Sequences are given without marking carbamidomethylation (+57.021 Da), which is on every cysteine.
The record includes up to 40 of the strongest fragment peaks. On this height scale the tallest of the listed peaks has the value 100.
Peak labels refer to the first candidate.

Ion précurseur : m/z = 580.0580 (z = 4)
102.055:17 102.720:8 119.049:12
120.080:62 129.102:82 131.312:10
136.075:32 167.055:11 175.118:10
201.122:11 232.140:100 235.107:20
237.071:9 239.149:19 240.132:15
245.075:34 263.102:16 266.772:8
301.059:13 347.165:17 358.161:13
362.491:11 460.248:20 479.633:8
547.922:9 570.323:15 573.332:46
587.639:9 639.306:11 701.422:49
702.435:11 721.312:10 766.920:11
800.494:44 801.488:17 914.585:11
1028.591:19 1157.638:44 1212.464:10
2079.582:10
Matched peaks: 175.118 -> y1, 232.140 -> y2, 347.165 -> y3, 460.248 -> y4, 573.332 -> y5, 701.422 -> y6, 800.494 -> y7, 1028.591 -> y9, 1157.638 -> y10, 766.920 -> y13++, 570.323 -> y10-H2O++, 239.149 -> b2-H2O, 240.132 -> b2-NH3, 120.080 -> b2-H2O++, 639.306 -> b6-NH3, 235.107 -> int(DF-CO), 245.075 -> int(ED), 263.102 -> int(DF), 358.161 -> int(IED), 102.055 -> immonium E
Proposed peptides:
1) QKPSNTEDFIEDIVKLIN[Deamidated]GR (0.99)
Modifications: deamidation on N18
Formula: C101H165N27O35
Calculated mass: 2316.1961 Da
Precursor mass error: +2.9 ppm
Intensity explained: 66%
Bonds covered: 10 of 19
Protein's organism: Homo sapiens
Order not shown by the fragments: Q1-E7, D8-I10, D12-I13

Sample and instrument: Organism: Homo sapiens. Proteome profiling of primary human endothelial cells and fibroblasts activated with interleukin 1-beta, fractionated into secreted, cytoplasmic and nuclear proteins and quantified label-free. This dataset holds the nuclear protein fraction of untreated (control) normal human dermal fibroblasts. Experimental condition: material: primary fibroblasts; treatment: untreated control; extract: nuclear protein fraction; method: LC-MS/MS Q Exactive, data-dependent, label-free. Enzymatic digestion was performed using trypsin. Ions fragmented via HCD.